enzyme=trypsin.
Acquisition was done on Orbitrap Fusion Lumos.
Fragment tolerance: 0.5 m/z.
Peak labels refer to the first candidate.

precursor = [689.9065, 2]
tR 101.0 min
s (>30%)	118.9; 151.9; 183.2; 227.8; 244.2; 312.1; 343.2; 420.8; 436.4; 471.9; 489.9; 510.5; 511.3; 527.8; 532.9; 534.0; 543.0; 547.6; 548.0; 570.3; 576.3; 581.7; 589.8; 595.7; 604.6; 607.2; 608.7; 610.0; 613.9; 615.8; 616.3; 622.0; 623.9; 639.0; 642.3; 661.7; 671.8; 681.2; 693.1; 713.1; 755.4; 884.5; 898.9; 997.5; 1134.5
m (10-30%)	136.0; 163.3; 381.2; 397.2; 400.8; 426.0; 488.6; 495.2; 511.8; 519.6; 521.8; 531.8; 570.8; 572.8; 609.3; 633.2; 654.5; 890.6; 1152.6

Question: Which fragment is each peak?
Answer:
343.2 y3+
495.2 b5+
527.8 y10++
543.0 y5+
576.3 y11++
633.2 y12++
642.3 y6+
681.2 prec-H2O++
755.4 y7+
884.5 y8+
997.5 y9+

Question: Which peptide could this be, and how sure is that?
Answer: INPGLEIVTVPAR
Estimated confidence: confident, 99%